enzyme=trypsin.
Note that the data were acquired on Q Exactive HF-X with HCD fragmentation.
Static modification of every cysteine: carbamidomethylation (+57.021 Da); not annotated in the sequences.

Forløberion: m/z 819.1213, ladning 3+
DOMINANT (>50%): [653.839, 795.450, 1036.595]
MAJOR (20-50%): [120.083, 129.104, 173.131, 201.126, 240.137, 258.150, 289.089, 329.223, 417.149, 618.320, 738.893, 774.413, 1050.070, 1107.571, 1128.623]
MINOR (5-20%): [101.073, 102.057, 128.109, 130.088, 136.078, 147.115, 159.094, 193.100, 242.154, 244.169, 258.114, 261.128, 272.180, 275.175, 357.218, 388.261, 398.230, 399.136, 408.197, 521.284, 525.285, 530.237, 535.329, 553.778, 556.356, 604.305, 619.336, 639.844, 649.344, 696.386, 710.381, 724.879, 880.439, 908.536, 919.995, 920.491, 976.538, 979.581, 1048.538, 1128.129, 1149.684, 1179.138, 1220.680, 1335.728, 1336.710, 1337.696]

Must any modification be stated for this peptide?
No, there is none to report.

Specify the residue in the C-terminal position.
K = lysine.

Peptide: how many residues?
Residue count: 23.

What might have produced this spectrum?
1) VTGVFLTHGHADAIGALPYFLQK, 99%

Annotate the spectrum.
[(101.073, "immonium Q"), (120.083, "immonium F"), (129.104, "y1-H2O"), (130.088, "y1-NH3"), (136.078, "immonium Y"), (147.115, "y1"), (173.131, "a2"), (201.126, "b2"), (240.137, "b3-H2O"), (242.154, "LQ internal"), (258.114, "ADA internal"), (258.150, "b3"), (261.128, "PY internal"), (275.175, "y2"), (329.223, "a4"), (357.218, "b4"), (388.261, "y3"), (398.230, "y6++"), (408.197, "PYF internal"), (521.284, "LPYF internal"), (525.285, "b10++"), (535.329, "y4"), (618.320, "b12++"), (649.344, "PYFLQ internal"), (653.839, "b13++"), (710.381, "b14++"), (738.893, "b15++"), (774.413, "b16++"), (795.450, "y6"), (908.536, "y7"), (919.995, "y17++"), (920.491, "y17++ isotope"), (976.538, "y18++"), (979.581, "y8"), (1036.595, "y9"), (1050.070, "y19++"), (1149.684, "y10")]

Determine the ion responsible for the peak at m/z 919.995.
That peak, m/z 919.995, is y17++: the last 17 residues (THGHADAIGALPYFLQK), charge 2+.

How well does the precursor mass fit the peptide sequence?
Computed m/z 819.1093, giving +14.7 ppm error.

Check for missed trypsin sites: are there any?
No, none.